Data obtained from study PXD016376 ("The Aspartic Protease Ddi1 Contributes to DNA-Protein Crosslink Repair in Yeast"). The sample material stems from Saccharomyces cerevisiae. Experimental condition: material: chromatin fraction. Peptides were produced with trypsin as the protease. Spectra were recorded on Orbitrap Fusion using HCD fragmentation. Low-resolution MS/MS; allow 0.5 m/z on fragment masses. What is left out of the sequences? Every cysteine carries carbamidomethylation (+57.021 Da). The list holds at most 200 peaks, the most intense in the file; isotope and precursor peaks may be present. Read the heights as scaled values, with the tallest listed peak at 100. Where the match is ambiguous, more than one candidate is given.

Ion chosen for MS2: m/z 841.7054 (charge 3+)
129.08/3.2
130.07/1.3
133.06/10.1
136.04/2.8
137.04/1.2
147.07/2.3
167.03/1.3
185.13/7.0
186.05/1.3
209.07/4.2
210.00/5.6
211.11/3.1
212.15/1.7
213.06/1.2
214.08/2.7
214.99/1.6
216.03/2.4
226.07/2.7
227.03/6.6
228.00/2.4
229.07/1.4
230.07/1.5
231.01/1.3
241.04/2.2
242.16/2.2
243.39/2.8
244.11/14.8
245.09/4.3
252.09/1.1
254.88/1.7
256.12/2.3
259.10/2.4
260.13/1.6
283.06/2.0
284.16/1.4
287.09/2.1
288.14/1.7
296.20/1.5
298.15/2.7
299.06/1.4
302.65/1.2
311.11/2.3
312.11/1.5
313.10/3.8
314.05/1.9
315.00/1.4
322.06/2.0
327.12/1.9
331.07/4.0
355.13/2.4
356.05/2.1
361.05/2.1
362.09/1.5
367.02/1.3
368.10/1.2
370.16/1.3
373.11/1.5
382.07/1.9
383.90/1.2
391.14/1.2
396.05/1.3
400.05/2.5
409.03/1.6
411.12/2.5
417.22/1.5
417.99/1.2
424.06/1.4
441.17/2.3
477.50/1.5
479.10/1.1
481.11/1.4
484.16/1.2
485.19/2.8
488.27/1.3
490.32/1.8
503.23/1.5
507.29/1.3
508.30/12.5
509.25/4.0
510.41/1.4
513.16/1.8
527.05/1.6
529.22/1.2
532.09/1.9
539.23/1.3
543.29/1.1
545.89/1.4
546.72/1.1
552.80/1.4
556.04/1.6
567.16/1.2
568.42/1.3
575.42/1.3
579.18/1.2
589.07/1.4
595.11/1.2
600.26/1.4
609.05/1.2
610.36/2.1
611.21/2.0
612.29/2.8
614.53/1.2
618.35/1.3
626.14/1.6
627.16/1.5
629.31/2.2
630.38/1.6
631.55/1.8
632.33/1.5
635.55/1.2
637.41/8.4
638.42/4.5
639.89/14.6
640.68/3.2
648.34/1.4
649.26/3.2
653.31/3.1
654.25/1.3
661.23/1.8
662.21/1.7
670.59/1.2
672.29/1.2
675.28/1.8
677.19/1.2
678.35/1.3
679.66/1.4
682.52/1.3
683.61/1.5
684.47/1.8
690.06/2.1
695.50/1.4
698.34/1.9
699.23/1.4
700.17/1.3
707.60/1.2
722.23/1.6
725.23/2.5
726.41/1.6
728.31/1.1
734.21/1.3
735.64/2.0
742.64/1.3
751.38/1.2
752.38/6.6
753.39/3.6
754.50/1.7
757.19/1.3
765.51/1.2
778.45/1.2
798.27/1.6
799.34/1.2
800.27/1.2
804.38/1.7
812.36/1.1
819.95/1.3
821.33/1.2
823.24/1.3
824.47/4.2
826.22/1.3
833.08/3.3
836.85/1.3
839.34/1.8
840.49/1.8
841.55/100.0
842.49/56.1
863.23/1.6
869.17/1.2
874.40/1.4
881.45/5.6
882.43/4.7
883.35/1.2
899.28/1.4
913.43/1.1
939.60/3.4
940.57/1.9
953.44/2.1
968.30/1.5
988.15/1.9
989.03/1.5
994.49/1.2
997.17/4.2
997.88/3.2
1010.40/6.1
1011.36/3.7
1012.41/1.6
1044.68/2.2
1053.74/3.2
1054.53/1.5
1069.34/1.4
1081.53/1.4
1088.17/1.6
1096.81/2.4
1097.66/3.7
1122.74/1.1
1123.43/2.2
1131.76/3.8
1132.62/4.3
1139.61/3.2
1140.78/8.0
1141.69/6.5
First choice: DQSSIDNHATGEEEEEDEPLLR[Label:13C(6)15N(4)]
Match probability: 99%
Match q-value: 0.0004; Protein match: Intermembrane lipid transfer protein VPS13 (VPS13, Q07878); Observed mass: 2522.094 Da; Stretches of unproven order: D1-Q2, S4-D6, N7-A9, G11-E13, P19-L20
Peak assignments:
244.11  b2
508.30  y4
637.41  y5
1140.78  y20 2+
185.13  y1
752.38  y6
227.03  b2-NH3
1010.40  y8
881.45  y7
638.42  y5 isotope
331.07  b3
509.25  y4 isotope
313.10  b3-H2O
1011.36  y8 isotope
753.39  y6 isotope
939.60  y16 2+
1139.61  y9
298.15  y2
226.07  b2-H2O
216.03  a2
513.16  b5-H2O
968.30  b9
1069.34  b10
778.45  y13 2+
728.31  y12 2+